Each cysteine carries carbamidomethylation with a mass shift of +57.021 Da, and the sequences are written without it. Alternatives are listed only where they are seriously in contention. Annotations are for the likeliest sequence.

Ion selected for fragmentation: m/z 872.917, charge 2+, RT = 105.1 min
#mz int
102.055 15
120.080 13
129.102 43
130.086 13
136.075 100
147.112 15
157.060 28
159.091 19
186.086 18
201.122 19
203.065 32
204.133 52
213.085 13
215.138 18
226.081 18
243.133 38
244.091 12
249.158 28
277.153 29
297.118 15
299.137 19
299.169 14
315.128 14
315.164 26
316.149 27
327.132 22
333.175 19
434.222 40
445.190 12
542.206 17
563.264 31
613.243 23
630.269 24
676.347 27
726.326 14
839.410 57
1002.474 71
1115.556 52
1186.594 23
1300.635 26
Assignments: 147.11 y1, 204.13 y2, 333.18 y3, 434.22 y4, 563.26 y5, 676.35 y6, 839.41 y7, 1002.47 y8, 1115.56 y9, 1186.59 y10, 1300.64 y11, 203.07 b2, 316.15 b3, 445.19 b4, 630.27 b6, 129.10 y1-H2O, 130.09 y1-NH3, 315.16 y3-H2O, 542.21 b5-NH3, 613.24 b6-NH3, 726.33 b7-NH3, 186.09 int NA, 215.14 int LE-CO, 226.08 int EN-H2O, 243.13 int LE, 244.09 int EN, 249.16 int LY-CO, 277.15 int LY, 297.12 int ENA-H2O, 299.14 int YY-CO, 299.17 int NAL, 315.13 int ENA, 327.13 int YY, 102.06 imm. E, 136.08 imm. Y
Shortlist:
1) SDLENALYYLETEGK, 99%
Molecular formula: C77H117N17O29; Calculated mass: 1743.8203 Da; Intensity explained: 92%; Cleavages seen: 13 of 14; Protein match: BMA-LAM-2, isoform d (bma-lam-2, A0A0J9XNX7); Species: Brugia malayi; Residues the ladder does not order: S1-D2

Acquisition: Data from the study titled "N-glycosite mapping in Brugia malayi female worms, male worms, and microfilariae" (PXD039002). The sample is from Brugia malayi. Conditions of this sample: material: microfilariae; time: microfilariae; treatment: PNGase F deglycosylation in 18O water; extract: total tryptic peptides (no enrichment). The enzyme used for digestion was trypsin. These are HCD spectra acquired on Q Exactive.